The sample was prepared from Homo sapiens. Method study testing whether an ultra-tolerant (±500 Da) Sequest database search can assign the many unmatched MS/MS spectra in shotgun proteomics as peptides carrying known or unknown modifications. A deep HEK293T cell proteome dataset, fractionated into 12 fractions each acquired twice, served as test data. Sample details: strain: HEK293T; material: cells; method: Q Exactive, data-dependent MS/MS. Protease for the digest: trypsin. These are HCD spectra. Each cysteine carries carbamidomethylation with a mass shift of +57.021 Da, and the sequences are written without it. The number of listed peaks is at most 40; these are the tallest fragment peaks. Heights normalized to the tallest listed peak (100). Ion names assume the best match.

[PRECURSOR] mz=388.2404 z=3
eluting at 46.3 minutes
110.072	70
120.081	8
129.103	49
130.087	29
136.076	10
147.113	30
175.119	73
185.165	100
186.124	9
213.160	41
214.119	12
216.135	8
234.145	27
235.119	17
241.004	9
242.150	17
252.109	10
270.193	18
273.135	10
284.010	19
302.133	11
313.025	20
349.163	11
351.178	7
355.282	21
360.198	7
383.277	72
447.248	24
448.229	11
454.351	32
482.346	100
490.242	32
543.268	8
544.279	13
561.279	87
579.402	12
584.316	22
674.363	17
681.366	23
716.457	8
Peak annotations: 147.11 -> y(1), 234.15 -> y(2), 584.32 -> y(5), 681.37 -> y(6), 270.19 -> b(2), 383.28 -> b(3), 482.35 -> b(4), 579.40 -> b(5), 716.46 -> b(6), 129.10 -> y(1)-H2O, 130.09 -> y(1)-NH3, 216.14 -> y(2)-H2O, 355.28 -> a(3), 454.35 -> a(4), 185.17 -> IV-CO internal, 186.12 -> NV-CO internal, 213.16 -> IV internal, 214.12 -> NV internal, 235.12 -> PH internal, 252.11 -> HN internal, 349.16 -> PHN internal, 351.18 -> HNV internal, 448.23 -> VPHN internal, 110.07 -> Imm-H
Suggested sequence: RIIVPHNVSK (99%)
Mods: none
Formula: C52H91N17O13
Calculated mass: 1161.6982 Da
Share of listed intensity explained: 67%
Bonds covered: 7 of 9
Species: Homo sapiens
Precursor neutral mass: 1161.699 Da
Order not shown by the fragments: R1-I2, N7-V8